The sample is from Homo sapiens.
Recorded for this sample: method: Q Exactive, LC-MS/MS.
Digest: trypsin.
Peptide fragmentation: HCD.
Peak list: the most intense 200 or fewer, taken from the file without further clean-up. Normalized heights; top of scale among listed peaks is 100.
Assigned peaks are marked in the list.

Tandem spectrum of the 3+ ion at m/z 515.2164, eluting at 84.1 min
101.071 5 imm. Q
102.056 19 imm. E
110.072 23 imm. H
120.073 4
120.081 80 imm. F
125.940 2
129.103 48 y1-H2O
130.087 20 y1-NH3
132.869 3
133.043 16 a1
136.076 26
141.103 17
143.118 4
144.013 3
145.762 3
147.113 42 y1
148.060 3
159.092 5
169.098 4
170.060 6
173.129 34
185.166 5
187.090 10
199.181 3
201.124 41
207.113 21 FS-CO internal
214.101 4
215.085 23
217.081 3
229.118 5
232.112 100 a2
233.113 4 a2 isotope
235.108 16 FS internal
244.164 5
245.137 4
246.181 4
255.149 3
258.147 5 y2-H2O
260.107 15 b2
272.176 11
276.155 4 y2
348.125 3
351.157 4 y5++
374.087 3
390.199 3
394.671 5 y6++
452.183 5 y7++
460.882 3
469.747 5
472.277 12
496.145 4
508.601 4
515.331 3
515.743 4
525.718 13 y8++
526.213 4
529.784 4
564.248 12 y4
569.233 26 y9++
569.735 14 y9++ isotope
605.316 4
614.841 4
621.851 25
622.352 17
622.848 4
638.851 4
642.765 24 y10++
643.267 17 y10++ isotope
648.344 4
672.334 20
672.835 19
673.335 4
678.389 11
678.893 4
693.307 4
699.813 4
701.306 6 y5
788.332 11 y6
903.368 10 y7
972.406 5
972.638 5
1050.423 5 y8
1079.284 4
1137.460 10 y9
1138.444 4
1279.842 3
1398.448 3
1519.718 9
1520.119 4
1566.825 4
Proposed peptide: C[+57.0215]VFSFDSHC[+57.0215]QEK, almost certain, 99%
Chemical formula: C65H94N18O22S2
Calculated mass: 1542.6231 Da
Precursor mass error: +2.7 ppm
Share of listed intensity explained: 56%
Bond coverage: 9 of 11
Precursor neutral mass: 1542.627 Da
Residues whose order the peaks leave open: C1-V2, C9-Q10